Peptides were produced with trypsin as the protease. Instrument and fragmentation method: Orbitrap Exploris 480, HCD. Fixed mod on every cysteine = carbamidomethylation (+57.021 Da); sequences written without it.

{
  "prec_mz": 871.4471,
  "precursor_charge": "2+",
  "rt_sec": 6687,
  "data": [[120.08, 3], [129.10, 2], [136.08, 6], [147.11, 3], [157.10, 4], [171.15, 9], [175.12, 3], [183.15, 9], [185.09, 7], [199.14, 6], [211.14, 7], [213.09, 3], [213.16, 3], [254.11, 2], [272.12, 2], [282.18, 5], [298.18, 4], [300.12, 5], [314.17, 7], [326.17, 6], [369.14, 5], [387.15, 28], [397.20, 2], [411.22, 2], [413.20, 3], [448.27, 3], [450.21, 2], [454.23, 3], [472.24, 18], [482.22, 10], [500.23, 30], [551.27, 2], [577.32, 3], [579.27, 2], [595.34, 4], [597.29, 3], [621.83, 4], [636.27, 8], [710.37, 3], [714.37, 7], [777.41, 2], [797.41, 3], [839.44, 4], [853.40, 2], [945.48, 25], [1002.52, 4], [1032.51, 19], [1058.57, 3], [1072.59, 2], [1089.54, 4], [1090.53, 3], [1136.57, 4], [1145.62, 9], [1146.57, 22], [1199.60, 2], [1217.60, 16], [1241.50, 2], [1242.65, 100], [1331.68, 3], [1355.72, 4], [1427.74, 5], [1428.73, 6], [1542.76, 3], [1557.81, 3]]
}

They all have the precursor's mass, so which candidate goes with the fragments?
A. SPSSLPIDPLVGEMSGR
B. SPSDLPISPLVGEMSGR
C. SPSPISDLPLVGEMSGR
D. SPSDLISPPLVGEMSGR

B, sequence SPSDLPISPLVGEMSGR. Totals of matched b and y ions: 9 for A, 17 for B, 9 for C and 13 for D.

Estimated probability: 0.99
Assigned peaks:
  175.12 y1
  450.21 y4
  636.27 y6
  945.48 y9
  1032.51 y10
  1145.62 y11
  1242.65 y12
  621.83 y12^2+
  1355.72 y13
  1557.81 y15
  185.09 b2
  272.12 b3
  387.15 b4
  500.23 b5
  597.29 b6
  710.37 b7
  797.41 b8
  254.11 b3-H2O
  369.14 b4-H2O
  482.22 b5-H2O
  579.27 b6-H2O
  157.10 a2
  472.24 a5
  183.15 internal-LP-CO
  211.14 internal-LP
  213.16 internal-LV
  298.18 internal-PIS
  300.12 internal-PSD
  326.17 internal-DLP
  413.20 internal-PSDL
Probable co-eluting peptide: VVDPLAGSYYVESLTK, 2+, precursor 870.96. Ions: y1 147.11, b2 199.14, b3 314.17, b4 411.22, y4 448.27, y5 577.32, b6 595.34, y8 1002.52, y9 1089.54, y10 1146.57, y11 1217.60, y13 1427.74, y14 1542.76